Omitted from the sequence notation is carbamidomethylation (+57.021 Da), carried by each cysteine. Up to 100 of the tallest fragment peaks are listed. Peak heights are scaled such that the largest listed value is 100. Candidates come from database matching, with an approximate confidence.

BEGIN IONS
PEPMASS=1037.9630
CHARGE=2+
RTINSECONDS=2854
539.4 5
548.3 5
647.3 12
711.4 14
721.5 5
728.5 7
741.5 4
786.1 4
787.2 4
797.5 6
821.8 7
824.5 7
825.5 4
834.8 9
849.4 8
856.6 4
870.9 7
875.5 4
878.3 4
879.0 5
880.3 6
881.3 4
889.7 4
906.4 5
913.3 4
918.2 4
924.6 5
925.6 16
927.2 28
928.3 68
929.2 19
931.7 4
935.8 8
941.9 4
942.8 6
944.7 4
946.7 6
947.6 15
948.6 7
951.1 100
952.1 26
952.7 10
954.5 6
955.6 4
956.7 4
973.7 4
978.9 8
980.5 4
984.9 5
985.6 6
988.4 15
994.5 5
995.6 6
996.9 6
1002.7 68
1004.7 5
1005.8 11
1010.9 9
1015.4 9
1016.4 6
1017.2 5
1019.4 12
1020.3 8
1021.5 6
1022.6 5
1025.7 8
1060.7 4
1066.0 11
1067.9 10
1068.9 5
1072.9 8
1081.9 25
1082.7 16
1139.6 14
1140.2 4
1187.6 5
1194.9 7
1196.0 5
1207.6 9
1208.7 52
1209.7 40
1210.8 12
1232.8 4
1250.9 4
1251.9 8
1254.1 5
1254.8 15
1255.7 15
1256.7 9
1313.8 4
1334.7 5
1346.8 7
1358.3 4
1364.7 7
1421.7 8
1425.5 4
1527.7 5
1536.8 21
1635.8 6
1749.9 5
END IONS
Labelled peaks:
mz,ion
548.3,y5
711.4,y6
824.5,y7
925.6,y8
1072.9,y9
1187.6,y10
1334.7,y11
1421.7,y12
1536.8,y13
1635.8,y14
1749.9,y15
539.4,b5
741.5,b7
1364.7,b12
1527.7,b13
985.6,b9-H2O
1346.8,b12-H2O
825.5,y7 13C
Match: DPLNVDSM[Oxidation]DFTLYQGDTK
P(correct): 0.90
Other possibilities: none in contention
Modifications: oxidation on M8
Elemental formula: C89H135N21O34S
Error: -4.2 ppm
Cleavages seen: 11 of 17
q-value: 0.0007
From protein: Uncharacterized lipoprotein YcdA (ycdA, O34538)
Position in protein: 81-98
Taxon: Bacillus subtilis
Precursor neutral mass: 2073.911 Da

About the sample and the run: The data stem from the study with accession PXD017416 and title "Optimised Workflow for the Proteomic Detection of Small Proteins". This one is from Bacillus subtilis subsp. subtilis str. 168. The protease here was trypsin. Peptide fragmentation: CID. Fragment tolerance: 0.5 m/z.